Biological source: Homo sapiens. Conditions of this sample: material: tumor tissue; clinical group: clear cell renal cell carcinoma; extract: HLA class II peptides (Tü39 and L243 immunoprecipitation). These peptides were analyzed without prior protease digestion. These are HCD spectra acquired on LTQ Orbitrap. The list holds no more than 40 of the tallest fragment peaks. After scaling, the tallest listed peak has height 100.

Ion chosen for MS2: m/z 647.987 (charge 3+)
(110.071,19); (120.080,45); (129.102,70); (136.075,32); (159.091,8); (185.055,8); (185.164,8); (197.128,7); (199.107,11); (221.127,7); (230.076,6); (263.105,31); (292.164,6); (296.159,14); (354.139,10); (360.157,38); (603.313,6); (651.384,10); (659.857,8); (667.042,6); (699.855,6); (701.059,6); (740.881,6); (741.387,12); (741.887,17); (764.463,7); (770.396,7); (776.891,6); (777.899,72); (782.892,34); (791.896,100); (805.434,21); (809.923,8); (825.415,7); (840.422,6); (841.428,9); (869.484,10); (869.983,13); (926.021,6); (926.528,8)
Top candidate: [-17.0265]-QGGQFLRAVAQRCPSPPM[+15.9949] (prob. 0.90)
Modified residues: cyclisation to pyroglutamate on the N-terminus and oxidation on M18; Calculated mass: 1940.9349 Da; Intensity explained: 44%; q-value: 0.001; Organism: Homo sapiens; Observed mass: 1940.939 Da
Ions assigned:
- F immonium, 120.080
- y2-CH4SO+, 199.107
- y2+, 263.105
- y3-CH4SO+, 296.159
- b4+, 354.139
- y3+, 360.157
- b13++, 699.855
- b7+, 770.396
- b15-H2O++, 782.892
- b15++, 791.896
- b16++, 840.422
- b8+, 841.428